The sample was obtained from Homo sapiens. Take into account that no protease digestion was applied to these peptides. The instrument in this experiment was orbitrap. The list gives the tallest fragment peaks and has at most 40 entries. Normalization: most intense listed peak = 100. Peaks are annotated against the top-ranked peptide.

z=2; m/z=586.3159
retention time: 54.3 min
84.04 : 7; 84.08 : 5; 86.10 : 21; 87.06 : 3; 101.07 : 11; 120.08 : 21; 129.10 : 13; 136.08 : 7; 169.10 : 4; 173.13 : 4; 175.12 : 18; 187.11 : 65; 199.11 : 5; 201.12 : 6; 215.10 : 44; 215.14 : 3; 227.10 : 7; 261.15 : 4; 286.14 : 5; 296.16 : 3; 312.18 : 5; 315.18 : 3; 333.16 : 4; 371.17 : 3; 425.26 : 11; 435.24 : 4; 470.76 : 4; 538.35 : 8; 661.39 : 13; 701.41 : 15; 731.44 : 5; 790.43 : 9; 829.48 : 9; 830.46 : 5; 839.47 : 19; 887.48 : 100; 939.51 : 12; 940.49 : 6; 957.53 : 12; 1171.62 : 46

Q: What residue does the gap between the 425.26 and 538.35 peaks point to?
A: The separation is 113.09, consistent with leucine or isoleucine (L/I) at residue mass 113.08.

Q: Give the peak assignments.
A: immonium Q-NH3 at 84.04, immonium L/I at 86.10, immonium Q at 101.07, immonium Y at 136.08, y1 at 175.12, a2 at 187.11, b2 at 215.10, y2 at 312.18, y3 at 425.26, y7-NH3++ at 470.76, y4 at 538.35, y5 at 701.41, y6 at 829.48, y7-NH3 at 940.49, y7 at 957.53, precursor at 1171.62

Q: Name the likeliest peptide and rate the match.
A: DVQQYILHR [confident, 99%]

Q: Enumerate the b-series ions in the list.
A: b2.

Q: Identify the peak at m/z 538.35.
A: m/z 538.35 corresponds to y4, i.e. the last 4 residues (ILHR), charge 1+.

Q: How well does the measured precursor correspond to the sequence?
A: Theory gives m/z 586.3146; the error is then +2.3 ppm.

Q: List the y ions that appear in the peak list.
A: y1, y2, y3, y4, y5, y6 and y7.